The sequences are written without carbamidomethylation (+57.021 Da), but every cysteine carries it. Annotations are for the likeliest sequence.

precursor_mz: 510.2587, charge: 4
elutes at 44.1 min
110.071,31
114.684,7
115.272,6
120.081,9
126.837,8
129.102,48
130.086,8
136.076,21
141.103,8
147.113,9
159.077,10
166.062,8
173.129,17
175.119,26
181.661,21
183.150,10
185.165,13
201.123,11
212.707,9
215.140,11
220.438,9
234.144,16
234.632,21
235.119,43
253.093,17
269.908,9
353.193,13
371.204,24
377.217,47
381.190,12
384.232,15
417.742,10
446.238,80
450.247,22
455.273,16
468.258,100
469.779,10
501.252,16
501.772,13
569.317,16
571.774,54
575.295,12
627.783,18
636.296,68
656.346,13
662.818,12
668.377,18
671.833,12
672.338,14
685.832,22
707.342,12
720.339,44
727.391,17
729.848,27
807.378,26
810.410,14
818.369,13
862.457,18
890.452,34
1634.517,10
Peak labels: y4 468.258, b11(2+) 636.296, b10(2+) 571.774, y1-18 129.102, b13-18(2+) 720.339, int PH 235.119, b8 890.452, immonium H 110.071, y3 371.204, b12(2+) 685.832, y4-18 450.247, immonium Y 136.076, y4(2+) 234.632, a8 862.457, y6 668.377, b11-17(2+) 627.783, b7 727.391, int HD 253.093, int SL-28 173.129, b5 569.317, y2 234.144, b4 455.273, b3 384.232, y3-18 353.193, b6 656.346, int SL 201.123, int SA 159.077, y1 147.113, y1-17 130.086
Peptide candidates:
1) LRNANSAYHDEVSLPHSK (prob. 0.99)
Modifications: none
Calculated monoisotopic mass: 2037.0028 Da
Precursor mass error: +1.4 ppm
Cleavages seen: 13 of 17
Protein: Small ribosomal subunit protein uS8 (rpsH, P9WH27)
Location: 14-31
Species: Mycobacterium tuberculosis
Residues whose order the peaks leave open: L1-N3, H9-D10, S13-L14

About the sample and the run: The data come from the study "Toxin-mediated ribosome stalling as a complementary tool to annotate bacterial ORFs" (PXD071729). The sample was prepared from Mycobacterium tuberculosis H37Rv. Proteins were subjected to digestion with trypsin. The experiment used Orbitrap Eclipse as its mass spectrometer.